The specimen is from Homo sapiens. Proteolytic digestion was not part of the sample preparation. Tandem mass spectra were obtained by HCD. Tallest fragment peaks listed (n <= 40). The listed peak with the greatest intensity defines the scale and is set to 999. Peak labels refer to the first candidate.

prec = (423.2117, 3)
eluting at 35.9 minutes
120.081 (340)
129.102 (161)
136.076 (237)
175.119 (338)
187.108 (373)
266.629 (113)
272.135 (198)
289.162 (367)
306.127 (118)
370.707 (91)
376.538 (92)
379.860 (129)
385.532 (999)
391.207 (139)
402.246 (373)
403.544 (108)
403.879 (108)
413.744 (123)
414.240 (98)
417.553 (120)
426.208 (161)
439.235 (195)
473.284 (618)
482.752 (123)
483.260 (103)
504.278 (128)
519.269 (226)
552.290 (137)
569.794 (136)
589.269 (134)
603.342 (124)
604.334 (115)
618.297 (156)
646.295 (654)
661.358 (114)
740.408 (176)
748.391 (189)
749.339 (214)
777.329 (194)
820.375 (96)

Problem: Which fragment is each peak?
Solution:
* 175.119 = y(1)
* 289.162 = y(2)
* 402.246 = y(3)
* 473.284 = y(4)
* 519.269 = y(9)++
* 569.794 = y(10)++
* 272.135 = y(2)-NH3
* 266.629 = b(4)-H2O++
* 589.269 = b(5)-H2O
* 646.295 = b(6)-H2O
* 777.329 = b(7)-H2O
* 136.076 = immonium Y

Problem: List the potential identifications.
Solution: ETYRGGMAINR
Certainty: 99%

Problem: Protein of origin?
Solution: Bifunctional coenzyme A synthase (COASY, Q13057), residues 290 to 300.

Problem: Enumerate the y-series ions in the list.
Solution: y1, y2, y3, y4, y9 and y10.

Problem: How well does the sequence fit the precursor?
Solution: The computed m/z is 423.2119; the error is therefore -0.5 ppm.

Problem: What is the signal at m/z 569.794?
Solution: You are looking at y(10)++ at m/z 569.794, which corresponds to the last 10 residues (TYRGGMAINR), charge 2+.